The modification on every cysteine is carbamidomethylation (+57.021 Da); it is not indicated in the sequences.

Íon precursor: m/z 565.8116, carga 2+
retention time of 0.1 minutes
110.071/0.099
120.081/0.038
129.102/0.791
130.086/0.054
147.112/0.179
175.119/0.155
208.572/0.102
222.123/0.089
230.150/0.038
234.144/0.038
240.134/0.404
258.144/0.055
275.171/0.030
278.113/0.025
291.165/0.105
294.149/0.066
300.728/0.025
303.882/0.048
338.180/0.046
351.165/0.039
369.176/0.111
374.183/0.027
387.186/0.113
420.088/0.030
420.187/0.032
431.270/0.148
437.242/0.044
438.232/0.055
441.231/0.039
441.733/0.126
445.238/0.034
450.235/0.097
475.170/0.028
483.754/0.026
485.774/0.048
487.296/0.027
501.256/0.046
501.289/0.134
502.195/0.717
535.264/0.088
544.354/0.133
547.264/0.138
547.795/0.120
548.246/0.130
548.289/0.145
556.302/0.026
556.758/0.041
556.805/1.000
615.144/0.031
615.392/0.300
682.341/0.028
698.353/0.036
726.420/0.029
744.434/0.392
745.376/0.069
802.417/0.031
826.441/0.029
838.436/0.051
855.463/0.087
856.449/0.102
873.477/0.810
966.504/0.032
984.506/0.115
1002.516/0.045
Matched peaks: 147.112 y1 +K | 275.171 y2 +Q | 431.270 y3 +R | 544.354 y4 +I | 615.392 y5 +A | 744.434 y6 +E | 873.477 y7 +E | 437.242 y7 2+ | 501.289 y8 2+ +K | 258.144 b2 +EK | 387.186 b3 +E | 856.449 b7 | 984.506 b8 +Q | 129.102 y1-H2O | 130.086 y1-NH3 | 726.420 y6-H2O | 855.463 y7-H2O | 240.134 b2-H2O | 369.176 b3-H2O | 682.341 b6-H2O | 838.436 b7-H2O | 966.504 b8-H2O | 483.754 b8-H2O 2+ | 230.150 a2 | 556.805 prec-H2O 2+
Potential peptides: {"EKEEAIRQK": 0.99}
Modifications: none; Formula: C47H83N15O17; Precursor error: -0.4 ppm; Explained intensity: 63%; Cleavages seen: 8 of 8; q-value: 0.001; Species: Homo sapiens; Neutral mass: 1129.609 Da

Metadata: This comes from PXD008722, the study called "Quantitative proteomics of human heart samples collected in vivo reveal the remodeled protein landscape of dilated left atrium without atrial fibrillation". The biological material was derived from Homo sapiens. The protease here was trypsin. Spectra were recorded on Q Exactive using HCD fragmentation.